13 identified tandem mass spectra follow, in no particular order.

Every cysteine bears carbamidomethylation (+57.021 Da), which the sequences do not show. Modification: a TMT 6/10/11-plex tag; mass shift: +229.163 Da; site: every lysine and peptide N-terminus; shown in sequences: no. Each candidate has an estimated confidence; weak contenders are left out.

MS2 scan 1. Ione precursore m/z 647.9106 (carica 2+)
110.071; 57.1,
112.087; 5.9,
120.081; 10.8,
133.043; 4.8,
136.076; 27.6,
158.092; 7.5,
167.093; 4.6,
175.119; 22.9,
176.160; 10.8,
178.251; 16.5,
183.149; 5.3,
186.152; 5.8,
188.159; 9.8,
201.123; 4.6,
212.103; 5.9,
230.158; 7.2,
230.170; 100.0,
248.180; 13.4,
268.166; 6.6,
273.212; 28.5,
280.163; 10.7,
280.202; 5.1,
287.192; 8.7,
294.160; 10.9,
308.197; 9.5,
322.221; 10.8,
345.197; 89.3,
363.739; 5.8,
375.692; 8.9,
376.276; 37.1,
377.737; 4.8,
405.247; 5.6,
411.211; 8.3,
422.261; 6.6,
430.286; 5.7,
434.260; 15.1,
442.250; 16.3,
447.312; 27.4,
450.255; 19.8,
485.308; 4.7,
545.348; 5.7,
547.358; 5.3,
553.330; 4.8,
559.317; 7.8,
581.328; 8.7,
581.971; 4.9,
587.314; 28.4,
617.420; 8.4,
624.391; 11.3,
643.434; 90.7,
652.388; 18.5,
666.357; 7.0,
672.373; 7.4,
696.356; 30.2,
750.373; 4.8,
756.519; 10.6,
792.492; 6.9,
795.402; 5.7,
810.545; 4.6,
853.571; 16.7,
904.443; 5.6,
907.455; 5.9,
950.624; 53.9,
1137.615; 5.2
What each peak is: 376.28 y1 +K; 447.31 y2 +A; 643.43 y4 +PV; 322.22 y4++; 756.52 y5 +I; 853.57 y6 +P; 950.62 y7 +P; 345.20 b1 +D; 442.25 b2 +P; 652.39 b4 +PI; 430.29 y2-NH3; 624.39 a4; 268.17 int(PVA); 308.20 int(PPI); 405.25 int(PPIP); 230.17 intact tag
First choice: DPPIPVAK (very high, 99%)
Elemental formula: C55[13C]8H105N11[15N]2O15
Error: +0.3 ppm
Observed mass: 1293.807 Da

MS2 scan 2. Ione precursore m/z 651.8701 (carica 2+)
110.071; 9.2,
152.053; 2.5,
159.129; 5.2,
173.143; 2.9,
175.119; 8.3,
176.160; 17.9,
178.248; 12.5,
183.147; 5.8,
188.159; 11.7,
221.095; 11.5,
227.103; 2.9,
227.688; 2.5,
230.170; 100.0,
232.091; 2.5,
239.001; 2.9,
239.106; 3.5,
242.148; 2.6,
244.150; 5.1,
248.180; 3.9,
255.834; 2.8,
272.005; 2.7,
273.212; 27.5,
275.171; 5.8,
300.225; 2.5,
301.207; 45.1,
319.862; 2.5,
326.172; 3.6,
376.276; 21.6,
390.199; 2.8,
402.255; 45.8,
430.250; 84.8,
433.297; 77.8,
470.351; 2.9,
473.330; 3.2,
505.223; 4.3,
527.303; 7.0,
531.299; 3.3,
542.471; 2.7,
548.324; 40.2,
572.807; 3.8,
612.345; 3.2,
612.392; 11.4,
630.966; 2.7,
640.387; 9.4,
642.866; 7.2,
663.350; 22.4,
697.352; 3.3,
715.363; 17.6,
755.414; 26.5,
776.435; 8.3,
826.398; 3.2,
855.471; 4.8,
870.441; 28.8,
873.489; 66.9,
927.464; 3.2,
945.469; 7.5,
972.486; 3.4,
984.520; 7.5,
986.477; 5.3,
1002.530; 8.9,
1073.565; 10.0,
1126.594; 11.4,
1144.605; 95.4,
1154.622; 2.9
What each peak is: 376.28 y1 +K; 433.30 y2 +G; 548.32 y3 +D; 663.35 y4 +D; 776.44 y5 +I; 873.49 y6 +P; 1002.53 y7 +E; 301.21 b1 +A; 430.25 b2 +E; 527.30 b3 +P; 640.39 b4 +I; 755.41 b5 +D; 870.44 b6 +D; 927.46 b7 +G; 531.30 y3-NH3; 855.47 y6-H2O; 984.52 y7-H2O; 273.21 a1; 402.26 a2; 612.39 a4; 642.87 precursor-H2O++; 227.10 int(EP); 326.17 int(PID); 230.17 intact tag
First choice: AEPIDDGK (very high, 99%)
Elemental formula: C51[13C]8H97N11[15N]2O19
Error: +1.8 ppm
Observed mass: 1301.726 Da

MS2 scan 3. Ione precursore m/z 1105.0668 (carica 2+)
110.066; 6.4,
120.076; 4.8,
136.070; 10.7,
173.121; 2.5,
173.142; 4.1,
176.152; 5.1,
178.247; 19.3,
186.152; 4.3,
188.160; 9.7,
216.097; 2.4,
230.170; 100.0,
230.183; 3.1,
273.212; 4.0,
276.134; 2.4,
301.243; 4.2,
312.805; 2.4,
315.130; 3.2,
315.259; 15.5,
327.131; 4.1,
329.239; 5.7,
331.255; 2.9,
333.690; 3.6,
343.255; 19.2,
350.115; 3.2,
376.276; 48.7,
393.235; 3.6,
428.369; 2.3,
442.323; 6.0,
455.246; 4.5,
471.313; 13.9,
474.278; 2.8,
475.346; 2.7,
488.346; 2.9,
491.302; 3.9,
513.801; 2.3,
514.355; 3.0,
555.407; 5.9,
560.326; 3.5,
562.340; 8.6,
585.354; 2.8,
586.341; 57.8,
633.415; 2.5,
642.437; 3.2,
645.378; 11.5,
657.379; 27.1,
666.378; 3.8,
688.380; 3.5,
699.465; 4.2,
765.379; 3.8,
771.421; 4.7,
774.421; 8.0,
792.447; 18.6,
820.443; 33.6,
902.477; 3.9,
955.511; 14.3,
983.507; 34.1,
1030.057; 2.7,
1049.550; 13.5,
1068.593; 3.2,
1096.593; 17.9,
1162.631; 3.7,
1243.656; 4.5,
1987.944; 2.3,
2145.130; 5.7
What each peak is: 376.28 y1 +K; 491.30 y2 +D; 562.34 y3 +A; 343.26 b1 +L; 471.31 b2 +Q; 586.34 b3 +D; 657.38 b4 +A; 820.44 b5 +Y; 983.51 b6 +Y; 1096.59 b7 +I; 1243.66 b8 +F; 474.28 y2-NH3; 645.38 y4-CH4SO; 774.42 y5-CH4SO; 902.48 y6-CH4SO; 1049.55 y7-CH4SO; 1162.63 y8-CH4SO; 315.26 a1; 792.45 a5; 955.51 a6; 1068.59 a7; 276.13 int(FQ); 315.13 int(QDA); 230.17 intact tag
First choice: LQDAYYIFQEM[Oxidation]ADK (very high, 99%)
Elemental formula: C95[13C]8H155N19[15N]2O30S
Error: +0.5 ppm
Observed mass: 2208.119 Da

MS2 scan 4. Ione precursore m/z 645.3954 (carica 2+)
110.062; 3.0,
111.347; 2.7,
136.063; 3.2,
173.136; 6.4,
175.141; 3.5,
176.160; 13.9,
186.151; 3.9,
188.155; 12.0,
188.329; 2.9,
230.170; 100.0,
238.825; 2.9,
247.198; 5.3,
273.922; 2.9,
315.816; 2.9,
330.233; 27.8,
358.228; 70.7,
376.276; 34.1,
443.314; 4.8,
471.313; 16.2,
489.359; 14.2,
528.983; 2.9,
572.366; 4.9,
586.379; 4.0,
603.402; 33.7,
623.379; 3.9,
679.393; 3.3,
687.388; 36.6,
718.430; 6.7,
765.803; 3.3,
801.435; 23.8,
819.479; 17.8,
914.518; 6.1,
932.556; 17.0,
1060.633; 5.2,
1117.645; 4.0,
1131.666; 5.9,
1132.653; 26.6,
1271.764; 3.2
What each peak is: 376.28 y1 +K; 489.36 y2 +L; 603.40 y3 +N; 718.43 y4 +D; 819.48 y5 +T; 932.56 y6 +L; 358.23 b1 +Q; 471.31 b2 +L; 572.37 b3 +T; 687.39 b4 +D; 801.44 b5 +N; 914.52 b6 +L; 586.38 y3-NH3; 330.23 a1; 443.31 a2; 230.17 intact tag
First choice: QLTDNLK (very high, 99%)
Elemental formula: C51[13C]8H102N12[15N]2O17
Error: +0.5 ppm
Observed mass: 1288.776 Da

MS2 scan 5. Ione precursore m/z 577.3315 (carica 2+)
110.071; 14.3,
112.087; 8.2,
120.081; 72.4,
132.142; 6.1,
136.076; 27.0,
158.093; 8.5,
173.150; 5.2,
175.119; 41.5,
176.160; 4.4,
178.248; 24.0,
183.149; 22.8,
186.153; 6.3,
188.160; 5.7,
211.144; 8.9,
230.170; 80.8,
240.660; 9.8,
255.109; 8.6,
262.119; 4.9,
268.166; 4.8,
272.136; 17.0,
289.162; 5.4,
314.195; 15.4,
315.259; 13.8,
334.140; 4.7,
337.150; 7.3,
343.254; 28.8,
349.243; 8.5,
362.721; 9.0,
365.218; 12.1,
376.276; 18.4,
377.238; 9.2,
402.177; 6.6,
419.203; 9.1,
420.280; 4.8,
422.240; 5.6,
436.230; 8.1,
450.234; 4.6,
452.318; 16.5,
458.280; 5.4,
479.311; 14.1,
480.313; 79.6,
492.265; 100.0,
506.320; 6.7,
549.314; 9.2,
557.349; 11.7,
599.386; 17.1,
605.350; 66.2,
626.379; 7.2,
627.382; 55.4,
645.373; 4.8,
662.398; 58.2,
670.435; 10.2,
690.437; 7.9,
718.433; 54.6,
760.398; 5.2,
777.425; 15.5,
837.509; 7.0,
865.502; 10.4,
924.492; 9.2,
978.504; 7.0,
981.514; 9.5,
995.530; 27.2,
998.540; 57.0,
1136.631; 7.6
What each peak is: 175.12 y1 +R; 289.16 y2 +N; 436.23 y3 +F; 549.31 y4 +L; 662.40 y5 +I; 777.43 y6 +D; 377.24 b1 +F; 492.27 b2 +D; 605.35 b3 +I; 718.43 b4 +L; 865.50 b5 +F; 158.09 y1-NH3; 272.14 y2-NH3; 419.20 y3-NH3; 645.37 y5-NH3; 760.40 y6-NH3; 349.24 a1; 690.44 a4; 837.51 a5; 262.12 int(FN); 112.09 immonium R-NH3; 120.08 immonium F; 230.17 intact tag
First choice: FDILFNR (very high, 99%)
Elemental formula: C52[13C]4H85N12[15N]O13
Error: -0.9 ppm
Observed mass: 1152.648 Da

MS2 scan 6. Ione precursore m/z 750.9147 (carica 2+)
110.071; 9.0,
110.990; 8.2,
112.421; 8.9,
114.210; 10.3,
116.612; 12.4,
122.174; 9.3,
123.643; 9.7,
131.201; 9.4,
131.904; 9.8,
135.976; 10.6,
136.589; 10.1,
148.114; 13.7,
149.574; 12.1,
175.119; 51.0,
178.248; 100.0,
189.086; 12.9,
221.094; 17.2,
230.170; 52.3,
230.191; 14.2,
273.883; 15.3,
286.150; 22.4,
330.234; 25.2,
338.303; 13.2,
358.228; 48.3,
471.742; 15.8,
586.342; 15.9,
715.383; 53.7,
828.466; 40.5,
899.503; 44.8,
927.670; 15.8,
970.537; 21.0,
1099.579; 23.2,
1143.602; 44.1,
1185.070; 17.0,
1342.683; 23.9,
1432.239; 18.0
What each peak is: 175.12 y1 +R; 1143.60 y10; 358.23 b1 +Q; 586.34 b3 +VE; 715.38 b4 +E; 828.47 b5 +L; 899.50 b6 +A; 970.54 b7 +A; 1099.58 b8 +E; 286.15 y2-NH3; 330.23 a1; 230.17 intact tag
First choice: QVEELAAEVQR (very high, 99%)
Elemental formula: C61[13C]4H110N17[15N]O22
Error: +0.1 ppm
Observed mass: 1499.815 Da

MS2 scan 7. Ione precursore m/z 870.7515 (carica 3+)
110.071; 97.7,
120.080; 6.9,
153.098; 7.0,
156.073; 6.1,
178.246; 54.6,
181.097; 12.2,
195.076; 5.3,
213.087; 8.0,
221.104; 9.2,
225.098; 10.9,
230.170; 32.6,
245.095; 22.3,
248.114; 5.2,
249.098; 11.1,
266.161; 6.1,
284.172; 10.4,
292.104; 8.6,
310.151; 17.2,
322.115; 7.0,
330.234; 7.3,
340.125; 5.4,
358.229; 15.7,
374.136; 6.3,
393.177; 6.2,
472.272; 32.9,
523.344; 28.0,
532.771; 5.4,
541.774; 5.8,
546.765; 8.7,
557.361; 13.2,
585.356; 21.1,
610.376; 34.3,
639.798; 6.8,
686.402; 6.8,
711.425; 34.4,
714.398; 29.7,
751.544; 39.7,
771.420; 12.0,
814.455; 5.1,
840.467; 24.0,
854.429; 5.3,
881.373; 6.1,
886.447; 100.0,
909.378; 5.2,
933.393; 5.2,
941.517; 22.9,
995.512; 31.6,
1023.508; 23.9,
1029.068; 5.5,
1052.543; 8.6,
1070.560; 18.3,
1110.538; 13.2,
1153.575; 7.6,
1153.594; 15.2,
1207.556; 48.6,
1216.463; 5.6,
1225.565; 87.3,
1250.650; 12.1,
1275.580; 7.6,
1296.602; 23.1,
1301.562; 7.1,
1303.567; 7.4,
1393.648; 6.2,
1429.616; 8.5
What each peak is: 523.34 y2 +FK; 610.38 y3 +S; 711.43 y4 +T; 840.47 y5 +E; 941.52 y6 +T; 1070.56 y7 +E; 358.23 b1 +Q; 472.27 b2 +N; 585.36 b3 +L; 714.40 b4 +E; 771.42 b5 +G; 886.45 b6 +D; 1023.51 b7 +H; 1110.54 b8 +S; 1225.57 b9 +D; 1296.60 b10 +A; 1393.65 b11 +P; 1052.54 y7-H2O; 1153.59 y8-CH4SO; 1250.65 y9-CH4SO; 546.77 b8-H2O++; 1207.56 b9-H2O; 639.80 b10-H2O++; 330.23 a1; 557.36 a3; 686.40 a4; 995.51 a7; 225.10 int(HS); 245.10 int(PM[Oxidation]); 322.12 int(DHS-H2O); 340.13 int(DHS); 374.14 int(PM[Oxidation]E); 110.07 immonium H; 120.08 immonium F; 230.17 intact tag
First choice: QNLEGDHSDAPM[Oxidation]ETETSFK (very high, 99%)
Elemental formula: C104[13C]8H174N26[15N]2O41S
Error: +0.2 ppm
Observed mass: 2609.233 Da

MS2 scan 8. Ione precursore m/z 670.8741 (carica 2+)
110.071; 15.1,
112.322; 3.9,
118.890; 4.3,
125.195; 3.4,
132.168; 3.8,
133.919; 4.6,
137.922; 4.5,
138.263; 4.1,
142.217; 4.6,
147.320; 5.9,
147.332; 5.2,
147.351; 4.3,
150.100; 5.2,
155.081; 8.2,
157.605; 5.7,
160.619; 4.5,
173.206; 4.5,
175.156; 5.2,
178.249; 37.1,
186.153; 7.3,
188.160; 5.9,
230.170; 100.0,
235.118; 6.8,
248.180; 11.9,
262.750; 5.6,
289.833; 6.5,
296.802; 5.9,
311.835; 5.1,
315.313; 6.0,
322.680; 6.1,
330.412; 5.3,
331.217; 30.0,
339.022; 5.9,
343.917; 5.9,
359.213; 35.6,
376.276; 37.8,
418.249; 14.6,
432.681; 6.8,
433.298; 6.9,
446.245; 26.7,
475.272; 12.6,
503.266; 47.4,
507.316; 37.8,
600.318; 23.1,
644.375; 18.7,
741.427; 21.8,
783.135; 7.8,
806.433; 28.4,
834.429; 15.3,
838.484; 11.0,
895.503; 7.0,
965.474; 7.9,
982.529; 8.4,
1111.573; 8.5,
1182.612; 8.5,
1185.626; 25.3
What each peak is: 376.28 y1 +K; 507.32 y2 +M; 644.38 y3 +H; 741.43 y4 +P; 838.48 y5 +P; 895.50 y6 +G; 982.53 y7 +S; 359.21 b1 +E; 446.25 b2 +S; 503.27 b3 +G; 600.32 b4 +P; 834.43 b6 +PH; 965.47 b7 +M; 331.22 a1; 418.25 a2; 475.27 a3; 806.43 a6; 155.08 int(GP); 235.12 int(PH); 110.07 immonium H; 230.17 intact tag
First choice: ESGPPHMK (very high, 99%)
Elemental formula: C53[13C]8H99N13[15N]2O16S
Error: +0.9 ppm
Observed mass: 1339.734 Da

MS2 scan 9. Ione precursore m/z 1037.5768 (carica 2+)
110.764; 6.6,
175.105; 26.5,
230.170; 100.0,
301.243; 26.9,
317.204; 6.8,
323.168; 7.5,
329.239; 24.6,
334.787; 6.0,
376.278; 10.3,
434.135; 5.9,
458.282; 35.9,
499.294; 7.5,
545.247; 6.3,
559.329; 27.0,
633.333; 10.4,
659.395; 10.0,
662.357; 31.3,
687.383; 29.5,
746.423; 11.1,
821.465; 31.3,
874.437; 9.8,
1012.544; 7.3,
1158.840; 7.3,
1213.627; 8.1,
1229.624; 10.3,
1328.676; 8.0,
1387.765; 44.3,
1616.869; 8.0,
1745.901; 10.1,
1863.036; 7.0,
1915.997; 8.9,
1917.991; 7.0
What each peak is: 499.29 y4; 821.47 y8; 1387.77 y13; 1616.87 y15 +TQ; 1745.90 y16 +E; 329.24 b1 +V; 458.28 b2 +E; 559.33 b3 +T; 687.38 b4 +Q; 1012.54 b7 +PEV; 301.24 a1; 659.40 a4; 323.17 int(PGPA); 230.17 intact tag
First choice: VETQPEVQLPGPAPNLR (high, 90%)
Elemental formula: C89[13C]4H153N24[15N]O28
Error: -1.5 ppm
Observed mass: 2073.139 Da

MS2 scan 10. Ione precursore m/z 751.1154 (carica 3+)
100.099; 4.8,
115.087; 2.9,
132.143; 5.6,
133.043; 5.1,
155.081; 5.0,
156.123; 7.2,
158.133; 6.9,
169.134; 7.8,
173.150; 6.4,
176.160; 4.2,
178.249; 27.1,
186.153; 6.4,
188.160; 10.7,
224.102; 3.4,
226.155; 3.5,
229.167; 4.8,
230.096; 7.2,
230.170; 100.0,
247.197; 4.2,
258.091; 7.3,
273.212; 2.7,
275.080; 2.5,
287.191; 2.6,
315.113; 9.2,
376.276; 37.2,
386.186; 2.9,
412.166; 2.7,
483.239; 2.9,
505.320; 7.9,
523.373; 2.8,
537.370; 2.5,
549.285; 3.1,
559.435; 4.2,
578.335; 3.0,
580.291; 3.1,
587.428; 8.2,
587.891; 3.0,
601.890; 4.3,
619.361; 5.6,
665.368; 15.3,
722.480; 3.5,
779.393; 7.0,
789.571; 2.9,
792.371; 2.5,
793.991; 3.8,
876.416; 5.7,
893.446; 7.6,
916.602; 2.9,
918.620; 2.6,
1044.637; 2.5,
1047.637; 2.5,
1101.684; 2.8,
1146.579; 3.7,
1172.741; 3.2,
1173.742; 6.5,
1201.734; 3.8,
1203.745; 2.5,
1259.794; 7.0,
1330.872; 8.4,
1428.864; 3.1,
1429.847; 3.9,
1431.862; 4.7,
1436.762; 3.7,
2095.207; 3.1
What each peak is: 376.28 y1 +K; 578.34 y3 +SD; 665.37 y4 +S; 587.43 b1 +K; 537.37 b3++ +KE; 601.89 b4++ +E; 1259.79 b5 +G; 793.99 b8++ +VID; 559.44 a1; 230.17 intact tag
First choice: KKEEGVIDSSDK (very high, 99%)
Elemental formula: C87[13C]16H175N19[15N]4O31
Error: +0.1 ppm
Observed mass: 2250.324 Da

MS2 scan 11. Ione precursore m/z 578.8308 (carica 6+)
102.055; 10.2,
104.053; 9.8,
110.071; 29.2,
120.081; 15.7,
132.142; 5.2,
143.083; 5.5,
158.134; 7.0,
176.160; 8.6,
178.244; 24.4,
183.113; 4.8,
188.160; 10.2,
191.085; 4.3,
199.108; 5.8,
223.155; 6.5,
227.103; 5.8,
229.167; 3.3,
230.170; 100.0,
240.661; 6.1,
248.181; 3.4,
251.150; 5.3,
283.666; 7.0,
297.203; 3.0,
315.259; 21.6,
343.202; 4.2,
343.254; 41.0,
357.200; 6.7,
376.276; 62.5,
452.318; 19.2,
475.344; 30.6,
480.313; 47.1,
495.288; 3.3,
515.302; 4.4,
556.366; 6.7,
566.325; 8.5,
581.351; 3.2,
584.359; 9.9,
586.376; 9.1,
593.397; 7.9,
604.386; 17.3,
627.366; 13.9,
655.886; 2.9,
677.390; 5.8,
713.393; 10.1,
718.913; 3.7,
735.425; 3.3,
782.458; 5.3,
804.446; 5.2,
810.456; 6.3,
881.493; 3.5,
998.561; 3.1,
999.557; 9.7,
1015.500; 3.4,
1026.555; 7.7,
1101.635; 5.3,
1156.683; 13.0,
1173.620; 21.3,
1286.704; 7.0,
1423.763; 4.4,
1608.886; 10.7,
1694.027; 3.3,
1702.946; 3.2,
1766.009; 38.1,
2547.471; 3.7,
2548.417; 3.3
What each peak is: 376.28 y1 +K; 475.34 y2 +V; 604.39 y3 +E; 735.43 y4 +M; 1702.95 y11; 343.25 b1 +I; 480.31 b2 +H; 240.66 b2++; 593.40 b3 +I; 297.20 b3++; 1766.01 b11; 586.38 y3-H2O; 804.45 y5-H2O; 315.26 a1; 452.32 a2; 199.11 int(PE-CO); 223.16 int(HI-CO); 227.10 int(PE); 251.15 int(HI); 584.36 int(PEK); 627.37 int(PGKD); 810.46 int(PEKPE); 881.49 int(PEKPEA); 102.06 immonium E; 104.05 immonium M; 110.07 immonium H; 120.08 immonium F; 230.17 intact tag
First choice: IHIFNERPGKDPEKPEASMEVK (high, 90%)
Elemental formula: C144[13C]16H259N35[15N]4O43S
Error: -0.2 ppm
Observed mass: 3466.941 Da

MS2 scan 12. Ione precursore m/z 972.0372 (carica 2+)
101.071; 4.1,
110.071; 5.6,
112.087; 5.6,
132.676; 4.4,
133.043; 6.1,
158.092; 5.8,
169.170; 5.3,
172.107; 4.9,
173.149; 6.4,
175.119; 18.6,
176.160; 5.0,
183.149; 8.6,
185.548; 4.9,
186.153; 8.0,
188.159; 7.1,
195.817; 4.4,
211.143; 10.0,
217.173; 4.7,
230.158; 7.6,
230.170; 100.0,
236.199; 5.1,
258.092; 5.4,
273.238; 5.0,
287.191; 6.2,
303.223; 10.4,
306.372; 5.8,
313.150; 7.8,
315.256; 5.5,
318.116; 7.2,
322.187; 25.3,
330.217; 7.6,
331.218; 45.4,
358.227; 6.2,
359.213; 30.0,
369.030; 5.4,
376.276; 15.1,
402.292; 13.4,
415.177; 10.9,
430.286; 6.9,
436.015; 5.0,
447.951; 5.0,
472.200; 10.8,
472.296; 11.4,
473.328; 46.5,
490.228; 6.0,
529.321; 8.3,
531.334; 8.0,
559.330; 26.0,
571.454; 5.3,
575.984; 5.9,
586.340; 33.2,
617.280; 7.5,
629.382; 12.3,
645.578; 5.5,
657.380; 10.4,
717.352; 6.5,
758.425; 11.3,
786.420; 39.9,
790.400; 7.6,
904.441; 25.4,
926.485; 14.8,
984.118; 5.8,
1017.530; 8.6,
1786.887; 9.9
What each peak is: 376.28 y1 +K; 473.33 y2 +P; 359.21 b1 +E; 472.30 b2 +L; 586.34 b3 +N; 657.38 b4 +A; 786.42 b5 +E; 331.22 a1; 629.38 a4; 758.43 a5; 313.15 int(PSQ); 101.07 immonium Q; 230.17 intact tag
First choice: ELNAEPSQMQIPK (very high, 99%)
Elemental formula: C79[13C]8H145N19[15N]2O26S
Error: -0.0 ppm
Observed mass: 1942.060 Da

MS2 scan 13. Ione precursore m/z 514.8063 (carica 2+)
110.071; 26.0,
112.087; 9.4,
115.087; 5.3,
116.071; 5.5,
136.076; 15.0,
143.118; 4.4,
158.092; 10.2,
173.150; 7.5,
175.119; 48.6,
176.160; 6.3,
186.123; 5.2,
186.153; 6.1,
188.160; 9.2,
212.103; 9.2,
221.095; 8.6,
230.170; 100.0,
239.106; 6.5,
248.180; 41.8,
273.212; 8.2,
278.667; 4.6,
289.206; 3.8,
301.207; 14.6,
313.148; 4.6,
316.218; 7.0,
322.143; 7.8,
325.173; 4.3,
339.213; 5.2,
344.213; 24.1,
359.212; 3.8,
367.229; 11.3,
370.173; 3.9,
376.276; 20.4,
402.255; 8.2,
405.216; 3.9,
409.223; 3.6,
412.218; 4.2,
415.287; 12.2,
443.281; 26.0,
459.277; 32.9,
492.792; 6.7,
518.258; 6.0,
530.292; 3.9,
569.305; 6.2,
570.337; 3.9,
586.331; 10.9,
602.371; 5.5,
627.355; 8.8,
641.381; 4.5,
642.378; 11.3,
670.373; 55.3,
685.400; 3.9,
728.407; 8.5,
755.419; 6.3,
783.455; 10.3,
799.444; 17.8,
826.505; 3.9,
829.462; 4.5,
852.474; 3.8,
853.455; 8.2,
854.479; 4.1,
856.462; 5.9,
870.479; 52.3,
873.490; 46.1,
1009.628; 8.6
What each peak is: 175.12 y1 +R; 570.34 y5; 627.36 y6 +G; 728.41 y7 +T; 301.21 b1 +A; 402.26 b2 +T; 459.28 b3 +G; 670.37 b5 +PN; 783.46 b6 +L; 158.09 y1-NH3; 273.21 a1; 642.38 a5; 370.17 int(TGPN); 112.09 immonium R-NH3; 230.17 intact tag
First choice: ATGPNLAR (very high, 99%)
Elemental formula: C41[13C]4H78N13[15N]O13
Error: +0.3 ppm
Observed mass: 1027.598 Da

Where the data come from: The analysed material came from Homo sapiens. The protease used was trypsin. Analysis was carried out on Q Exactive.